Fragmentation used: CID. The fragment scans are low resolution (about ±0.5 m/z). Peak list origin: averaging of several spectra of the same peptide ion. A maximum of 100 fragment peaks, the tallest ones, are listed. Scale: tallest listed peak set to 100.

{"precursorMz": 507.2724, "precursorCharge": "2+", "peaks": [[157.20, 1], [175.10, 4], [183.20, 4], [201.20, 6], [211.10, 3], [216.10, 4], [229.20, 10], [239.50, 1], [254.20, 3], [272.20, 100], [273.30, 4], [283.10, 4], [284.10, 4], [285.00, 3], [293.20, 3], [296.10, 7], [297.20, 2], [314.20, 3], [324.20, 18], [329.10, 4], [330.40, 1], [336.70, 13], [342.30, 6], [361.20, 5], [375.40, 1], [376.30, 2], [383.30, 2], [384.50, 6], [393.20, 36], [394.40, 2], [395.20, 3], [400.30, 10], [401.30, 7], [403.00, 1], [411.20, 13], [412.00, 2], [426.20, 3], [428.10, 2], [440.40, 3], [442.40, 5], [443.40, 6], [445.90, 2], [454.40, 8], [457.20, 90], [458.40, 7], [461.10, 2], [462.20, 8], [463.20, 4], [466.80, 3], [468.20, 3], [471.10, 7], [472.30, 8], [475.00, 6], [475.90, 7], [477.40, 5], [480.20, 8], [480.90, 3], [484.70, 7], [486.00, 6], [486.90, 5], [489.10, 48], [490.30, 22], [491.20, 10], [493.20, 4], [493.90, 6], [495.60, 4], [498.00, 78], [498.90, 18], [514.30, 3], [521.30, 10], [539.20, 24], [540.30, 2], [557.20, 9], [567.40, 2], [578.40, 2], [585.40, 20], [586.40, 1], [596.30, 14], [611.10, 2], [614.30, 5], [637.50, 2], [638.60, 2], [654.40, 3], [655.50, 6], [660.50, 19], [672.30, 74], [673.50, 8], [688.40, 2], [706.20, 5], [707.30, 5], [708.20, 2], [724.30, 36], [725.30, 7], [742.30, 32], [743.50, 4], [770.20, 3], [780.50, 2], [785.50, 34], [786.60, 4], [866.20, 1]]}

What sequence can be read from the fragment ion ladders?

A neutral mass of 1012.530 Da follows from the precursor at m/z 507.2724 with charge 2+.

y ions: C-terminus first, starting mass water plus a proton (19.018):
y1 175.10: +156.08 = R
y2 272.20: +97.10 = P
y3 400.30: +128.10 = K/Q
y4 457.20: +56.90 = G
y5 585.40: +128.20 = K/Q
y6 672.30: +86.90 = S
y7 785.50: +113.20 = L/I
Interval from the last y ion to the full peptide (MH+): 228.04 = a gap that fits D + L/I, or E + V, or M + P, or N + N (order open)

b fragments, read from the N-terminus, starting with one proton (1.007):
b2 229.20: +228.19 = a gap that fits D + L/I, or E + V, or M + P, or N + N (order open)
b3 342.30: +113.10 = L/I
b5 557.20: +214.90 = a gap that fits K/Q + S, or N + T (order open)
b6 614.30: +57.10 = G
b7 742.30: +128.00 = K/Q
From the last b ion up to MH+ less water: 253.23 = a gap that fits P + R (order open)

Partial sequence: [228.19 Da]LS(K/Q)G(K/Q)PR. Each L may be isoleucine.

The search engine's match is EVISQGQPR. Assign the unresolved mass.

Gap 228.19 -> EV (228.111)
Whole peptide: calculated 1012.530 Da, measured 1012.530.

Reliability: 99%
Peak annotations:
y1: 175.10
a2: 201.20
b2-H2O: 211.10
b2: 229.20
y2-H2O: 254.20
y2: 272.20
a3: 314.20
b3-H2O: 324.20
y6++: 336.70
b3: 342.30
y7++: 393.20
y3: 400.30
b4-H2O: 411.20
y4: 457.20
y4 isotope: 458.40
p-H2O++: 498.00
b5-H2O: 539.20
b5: 557.20
y5: 585.40
y5 isotope: 586.40
b6-H2O: 596.30
b6: 614.30
y6-H2O: 654.40
y6: 672.30
b7-H2O: 724.30
b7: 742.30
y7: 785.50
y7 isotope: 786.60